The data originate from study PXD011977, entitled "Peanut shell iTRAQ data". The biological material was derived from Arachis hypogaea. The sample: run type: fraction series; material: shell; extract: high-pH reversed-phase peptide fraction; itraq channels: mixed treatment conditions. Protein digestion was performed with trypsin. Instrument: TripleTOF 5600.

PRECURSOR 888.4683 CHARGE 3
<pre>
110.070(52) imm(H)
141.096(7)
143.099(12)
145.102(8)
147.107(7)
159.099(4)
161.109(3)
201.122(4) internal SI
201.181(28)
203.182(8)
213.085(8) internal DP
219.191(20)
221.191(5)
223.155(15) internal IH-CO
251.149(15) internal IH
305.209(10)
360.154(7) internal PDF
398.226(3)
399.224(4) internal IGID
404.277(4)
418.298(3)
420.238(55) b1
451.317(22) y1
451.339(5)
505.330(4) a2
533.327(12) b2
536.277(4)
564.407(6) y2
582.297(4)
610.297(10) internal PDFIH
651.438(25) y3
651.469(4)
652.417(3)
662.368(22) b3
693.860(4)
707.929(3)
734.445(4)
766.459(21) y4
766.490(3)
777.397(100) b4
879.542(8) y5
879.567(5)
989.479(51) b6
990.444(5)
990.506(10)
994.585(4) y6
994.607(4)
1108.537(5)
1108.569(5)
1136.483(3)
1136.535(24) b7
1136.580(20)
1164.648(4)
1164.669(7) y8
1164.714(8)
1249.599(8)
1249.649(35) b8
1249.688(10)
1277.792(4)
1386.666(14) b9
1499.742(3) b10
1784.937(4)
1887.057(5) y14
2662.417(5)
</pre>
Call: [iTRAQ8plex]-DIEDPDFIHIGIDIN[Deamidated]SIK[iTRAQ8plex]
Match probability: 0.99
Elemental formula: C106[13C]14H191N27[15N]2O38; Share of listed intensity explained: 68%; Protein: Legume lectin domain-containing protein (Ahy_A07g036498, A0A445CGD5); Residues: 134-151; Measured neutral mass: 2662.383 Da